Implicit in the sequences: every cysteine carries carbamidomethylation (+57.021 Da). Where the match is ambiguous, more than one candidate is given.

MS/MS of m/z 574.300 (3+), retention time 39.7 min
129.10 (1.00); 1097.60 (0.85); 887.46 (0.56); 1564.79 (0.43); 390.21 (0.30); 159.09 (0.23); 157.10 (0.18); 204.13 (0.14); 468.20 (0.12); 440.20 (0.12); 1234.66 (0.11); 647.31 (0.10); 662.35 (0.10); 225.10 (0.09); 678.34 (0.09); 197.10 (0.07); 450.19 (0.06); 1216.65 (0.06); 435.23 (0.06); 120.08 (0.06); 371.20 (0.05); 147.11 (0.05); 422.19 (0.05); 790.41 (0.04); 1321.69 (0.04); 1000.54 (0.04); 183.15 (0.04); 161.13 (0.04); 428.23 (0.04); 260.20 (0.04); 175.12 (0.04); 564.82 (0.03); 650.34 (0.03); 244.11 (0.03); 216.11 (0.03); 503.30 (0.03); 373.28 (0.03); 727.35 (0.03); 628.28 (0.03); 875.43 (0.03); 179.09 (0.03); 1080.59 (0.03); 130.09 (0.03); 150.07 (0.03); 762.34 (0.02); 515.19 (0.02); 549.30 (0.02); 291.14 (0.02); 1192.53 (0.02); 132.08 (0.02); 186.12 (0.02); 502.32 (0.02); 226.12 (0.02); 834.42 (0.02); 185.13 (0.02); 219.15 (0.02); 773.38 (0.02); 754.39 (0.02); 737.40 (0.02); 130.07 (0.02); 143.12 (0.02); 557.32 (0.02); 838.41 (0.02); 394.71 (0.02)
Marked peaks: none made
Peptide call: no peptide assigned
Measured neutral mass: 1719.878 Da

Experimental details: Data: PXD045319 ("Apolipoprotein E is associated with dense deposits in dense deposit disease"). Species of origin: Homo sapiens. Sample details: material: laser-microdissected glomeruli (FFPE kidney biopsy). The sample was digested using trypsin.